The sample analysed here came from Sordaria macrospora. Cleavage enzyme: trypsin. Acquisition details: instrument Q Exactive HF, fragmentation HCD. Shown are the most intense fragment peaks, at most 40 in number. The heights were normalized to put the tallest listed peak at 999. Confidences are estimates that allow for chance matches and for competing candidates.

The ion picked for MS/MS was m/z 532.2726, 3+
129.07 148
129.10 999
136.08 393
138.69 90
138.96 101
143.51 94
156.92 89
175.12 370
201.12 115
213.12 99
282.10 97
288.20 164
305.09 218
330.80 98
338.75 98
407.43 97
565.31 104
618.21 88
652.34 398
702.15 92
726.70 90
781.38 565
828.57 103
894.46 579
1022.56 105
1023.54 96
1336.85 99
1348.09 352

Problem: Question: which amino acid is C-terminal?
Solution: R, arginine.

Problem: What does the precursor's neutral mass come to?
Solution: Applying (m/z − 1.00728) × 3 yields 1593.796 Da.

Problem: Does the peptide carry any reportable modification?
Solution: The answer is no.

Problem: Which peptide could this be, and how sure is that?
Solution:
#1 TNEDIKIESNYLR (confident, 99%)

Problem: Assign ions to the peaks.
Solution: imm(Y) at 136.08; y1 at 175.12; y2 at 288.20; y4 at 565.31; y5 at 652.34; y6 at 781.38; y7 at 894.46; y8 at 1022.56

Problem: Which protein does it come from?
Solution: Sulfite reductase [NADPH] subunit beta (SMACR_07163, A0A8S8ZTY8), residues 968 to 980.